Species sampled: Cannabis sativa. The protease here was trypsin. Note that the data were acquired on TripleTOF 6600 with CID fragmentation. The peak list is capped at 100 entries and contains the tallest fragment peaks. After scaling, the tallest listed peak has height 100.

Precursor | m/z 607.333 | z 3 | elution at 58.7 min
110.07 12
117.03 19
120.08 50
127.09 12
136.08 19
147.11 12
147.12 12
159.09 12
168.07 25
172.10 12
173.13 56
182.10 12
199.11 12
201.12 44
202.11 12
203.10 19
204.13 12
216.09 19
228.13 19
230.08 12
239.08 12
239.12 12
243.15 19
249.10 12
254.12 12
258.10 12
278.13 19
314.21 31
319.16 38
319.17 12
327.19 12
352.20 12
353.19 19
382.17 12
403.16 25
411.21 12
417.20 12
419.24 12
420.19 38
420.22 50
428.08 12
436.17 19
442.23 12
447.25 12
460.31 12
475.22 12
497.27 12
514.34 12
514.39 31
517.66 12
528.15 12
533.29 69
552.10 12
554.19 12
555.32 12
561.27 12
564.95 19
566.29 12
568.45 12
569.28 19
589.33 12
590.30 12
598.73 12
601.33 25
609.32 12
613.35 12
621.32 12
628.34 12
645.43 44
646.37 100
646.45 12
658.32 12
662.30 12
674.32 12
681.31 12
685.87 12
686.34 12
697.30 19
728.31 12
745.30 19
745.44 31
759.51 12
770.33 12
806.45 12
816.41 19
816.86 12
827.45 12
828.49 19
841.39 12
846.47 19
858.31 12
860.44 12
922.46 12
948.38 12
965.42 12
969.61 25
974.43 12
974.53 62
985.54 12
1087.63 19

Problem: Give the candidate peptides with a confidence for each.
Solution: SLIFGTNLNDVIITGDK (0.99)

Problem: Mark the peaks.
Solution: 646.37 is y6 | 533.29 is y5 | 974.53 is y9 | 173.13 is a2 | 120.08 is imm F | 420.22 is y4 | 201.12 is b2 | 319.16 is y3 | 314.21 is b3 | 745.44 is y7 | 601.33 is y11²⁺ | 846.47 is b8

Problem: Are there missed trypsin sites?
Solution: Missed cleavages: none.

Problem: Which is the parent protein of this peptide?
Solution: Polygalacturonase (F8388_023521, A0A7J6GNZ2), residues 155 to 171.

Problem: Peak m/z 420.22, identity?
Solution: m/z 420.22 is labelled y4, which refers to the last 4 residues (TGDK), charge 1+.

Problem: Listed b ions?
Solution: b2, b3 and b8.